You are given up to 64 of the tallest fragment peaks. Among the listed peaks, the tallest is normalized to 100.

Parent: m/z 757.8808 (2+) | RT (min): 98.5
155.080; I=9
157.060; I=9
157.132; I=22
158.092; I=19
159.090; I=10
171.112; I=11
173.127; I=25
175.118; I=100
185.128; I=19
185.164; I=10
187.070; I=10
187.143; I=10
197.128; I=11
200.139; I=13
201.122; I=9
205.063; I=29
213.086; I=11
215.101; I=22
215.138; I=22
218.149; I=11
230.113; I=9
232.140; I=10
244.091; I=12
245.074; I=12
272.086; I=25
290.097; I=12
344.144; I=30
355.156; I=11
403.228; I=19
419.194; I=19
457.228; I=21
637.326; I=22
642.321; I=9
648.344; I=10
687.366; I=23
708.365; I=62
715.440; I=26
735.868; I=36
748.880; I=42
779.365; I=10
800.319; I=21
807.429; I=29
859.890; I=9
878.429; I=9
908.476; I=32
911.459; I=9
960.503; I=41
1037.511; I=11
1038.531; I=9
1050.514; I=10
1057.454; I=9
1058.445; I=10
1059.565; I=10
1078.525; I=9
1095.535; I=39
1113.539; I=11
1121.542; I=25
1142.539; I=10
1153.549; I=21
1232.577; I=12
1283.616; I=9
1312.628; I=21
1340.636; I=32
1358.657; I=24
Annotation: no ion series assigned
Peptide call: no confident match
Neutral mass: 1513.747 Da

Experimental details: Proteins were digested with trypsin. Data were collected with HCD fragmentation on Q Exactive.